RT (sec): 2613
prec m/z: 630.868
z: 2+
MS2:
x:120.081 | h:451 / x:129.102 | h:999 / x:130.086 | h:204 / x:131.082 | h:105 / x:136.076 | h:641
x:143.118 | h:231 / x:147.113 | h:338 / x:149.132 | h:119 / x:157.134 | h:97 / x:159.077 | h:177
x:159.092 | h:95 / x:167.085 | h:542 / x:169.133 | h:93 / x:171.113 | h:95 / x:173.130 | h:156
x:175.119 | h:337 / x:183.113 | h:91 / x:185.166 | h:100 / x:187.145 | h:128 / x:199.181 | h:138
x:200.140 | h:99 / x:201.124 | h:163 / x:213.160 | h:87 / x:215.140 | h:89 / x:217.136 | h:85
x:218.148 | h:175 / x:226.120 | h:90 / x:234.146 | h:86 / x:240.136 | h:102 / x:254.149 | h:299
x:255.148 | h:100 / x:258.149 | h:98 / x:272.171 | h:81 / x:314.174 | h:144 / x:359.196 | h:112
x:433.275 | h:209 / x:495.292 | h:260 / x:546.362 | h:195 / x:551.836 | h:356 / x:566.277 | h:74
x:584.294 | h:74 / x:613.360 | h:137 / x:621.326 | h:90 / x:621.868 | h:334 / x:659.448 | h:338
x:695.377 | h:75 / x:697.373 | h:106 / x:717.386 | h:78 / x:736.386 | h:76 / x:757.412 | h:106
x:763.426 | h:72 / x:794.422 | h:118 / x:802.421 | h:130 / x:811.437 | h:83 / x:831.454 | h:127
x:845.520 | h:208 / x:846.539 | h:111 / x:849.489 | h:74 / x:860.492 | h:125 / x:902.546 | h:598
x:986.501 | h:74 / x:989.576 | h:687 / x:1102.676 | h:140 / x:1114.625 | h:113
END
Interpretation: GTLSGWILSKAK
Reliability: high
Elemental formula: C58H97N15O16
Monoisotopic mass: 1259.7238 Da
Matched intensity: 54%
Bond coverage: 9 of 11
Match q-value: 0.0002
From protein: Calnexin (CANX, P27824)
Protein positions: 78-89
Species: Homo sapiens
Peak labels: 147.113: y1+; 218.148: y2+; 433.275: y4+; 546.362: y5+; 659.448: y6+; 845.520: y7+; 902.546: y8+; 989.576: y9+; 495.292: y9++; 1102.676: y10+; 551.836: y10++; 159.077: b2+; 359.196: b4+; 1114.625: b11+; 129.102: y1-H2O+; 130.086: y1-NH3+; 200.140: y2-H2O+; 201.124: y2-NH3+; 254.149: b3-H2O+; 697.373: b7-H2O+; 131.082: a2+; 621.868: precursor-H2O++; 187.145: int(TL-CO); 215.140: int(TL); 159.092: imm(W)

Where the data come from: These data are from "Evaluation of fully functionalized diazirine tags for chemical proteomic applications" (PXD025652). Sample organism: Homo sapiens. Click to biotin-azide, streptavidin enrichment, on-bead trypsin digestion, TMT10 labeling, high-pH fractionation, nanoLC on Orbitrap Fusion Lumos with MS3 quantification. Proteolytic enzyme: trypsin. Measured on Orbitrap Fusion Lumos (HCD).